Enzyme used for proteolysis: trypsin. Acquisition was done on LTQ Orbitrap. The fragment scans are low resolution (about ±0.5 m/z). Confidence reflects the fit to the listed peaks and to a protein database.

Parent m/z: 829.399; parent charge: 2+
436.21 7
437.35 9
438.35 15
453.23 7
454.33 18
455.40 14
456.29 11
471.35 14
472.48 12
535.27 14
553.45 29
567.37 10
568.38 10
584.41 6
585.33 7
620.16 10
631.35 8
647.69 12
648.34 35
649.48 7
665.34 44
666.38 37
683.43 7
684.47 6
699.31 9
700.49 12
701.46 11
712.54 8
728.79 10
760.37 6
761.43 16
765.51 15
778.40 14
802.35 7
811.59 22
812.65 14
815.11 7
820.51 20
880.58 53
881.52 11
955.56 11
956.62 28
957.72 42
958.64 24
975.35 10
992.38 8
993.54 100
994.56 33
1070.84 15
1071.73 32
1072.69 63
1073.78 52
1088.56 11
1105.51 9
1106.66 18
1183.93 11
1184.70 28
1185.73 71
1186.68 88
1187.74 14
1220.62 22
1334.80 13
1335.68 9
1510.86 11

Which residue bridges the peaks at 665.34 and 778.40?
A residue mass of 113.08, that of leucine or isoleucine (L/I), matches the observed gap of 113.06.

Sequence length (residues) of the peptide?
Length: 14 residues.

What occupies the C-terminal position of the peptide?
Lysine [K].

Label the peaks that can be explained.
{"993.54": "y9", "880.58": "y8", "665.34": "b5", "648.34": "b5-NH3", "994.56": "y9 13C", "553.45": "y5", "1220.62": "y11 or b10", "820.51": "p-H2O^2", "1106.66": "y10", "761.43": "b6-NH3", "765.51": "y7", "438.35": "y4 or b3", "535.27": "b4-NH3 or y5-H2O", "778.40": "b6", "1334.80": "y12", "881.52": "y8 13C", "1088.56": "b9-NH3 or y10-H2O", "1105.51": "b9", "1335.68": "y12 13C", "992.38": "b8", "760.37": "b6-H2O"}

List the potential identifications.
{"C[Carbamidomethyl]YNNIIDVIDSFGK": 0.99}